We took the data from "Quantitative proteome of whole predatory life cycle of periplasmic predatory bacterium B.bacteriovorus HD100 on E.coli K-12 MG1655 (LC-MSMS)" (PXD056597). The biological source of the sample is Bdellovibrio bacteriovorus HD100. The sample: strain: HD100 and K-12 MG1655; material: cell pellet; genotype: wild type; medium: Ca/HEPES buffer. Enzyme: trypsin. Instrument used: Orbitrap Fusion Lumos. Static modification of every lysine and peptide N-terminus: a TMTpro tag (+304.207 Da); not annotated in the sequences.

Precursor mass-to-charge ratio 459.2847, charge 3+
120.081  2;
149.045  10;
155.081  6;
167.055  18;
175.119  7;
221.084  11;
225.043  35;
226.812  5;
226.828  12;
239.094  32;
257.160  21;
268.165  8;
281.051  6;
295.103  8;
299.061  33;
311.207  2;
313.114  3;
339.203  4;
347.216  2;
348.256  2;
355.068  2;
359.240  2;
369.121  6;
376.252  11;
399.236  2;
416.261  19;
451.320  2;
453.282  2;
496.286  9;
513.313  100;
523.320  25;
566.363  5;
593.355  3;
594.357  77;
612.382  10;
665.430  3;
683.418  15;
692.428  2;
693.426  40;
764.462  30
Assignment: AFAVAVPGLAR (0.99)
Elemental formula: C58[13C]7H107N15[15N]2O15
Matched intensity: 68%
Bonds covered: 9 of 10
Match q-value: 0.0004
Source protein: Bdellovibrio beta-sandwich domain-containing protein (Bd1859, Q6MLZ4)
Position in protein: 371-381
Order not fixed by the main ion series: L9-A10
Assignments:
120.081  2 [Imm-F];
149.045  10 [none];
155.081  6 [int PG];
167.055  18 [none];
175.119  7 [y1];
221.084  11 [none];
225.043  35 [none];
226.812  5 [none];
226.828  12 [none];
239.094  32 [none];
257.160  21 [y5++];
268.165  8 [int AVP];
281.051  6 [none];
295.103  8 [none];
299.061  33 [none];
311.207  2 [none];
313.114  3 [none];
339.203  4 [int PGLA];
347.216  2 [none];
348.256  2 [a1];
355.068  2 [none];
359.240  2 [y3];
369.121  6 [none];
376.252  11 [b1];
399.236  2 [y4-NH3];
416.261  19 [y4];
451.320  2 [none];
453.282  2 [precursor-H2O+++];
496.286  9 [y5-NH3];
513.313  100 [y5];
523.320  25 [b2];
566.363  5 [a3];
593.355  3 [none];
594.357  77 [b3];
612.382  10 [y6];
665.430  3 [a4];
683.418  15 [y7];
692.428  2 [none];
693.426  40 [b4];
764.462  30 [b5]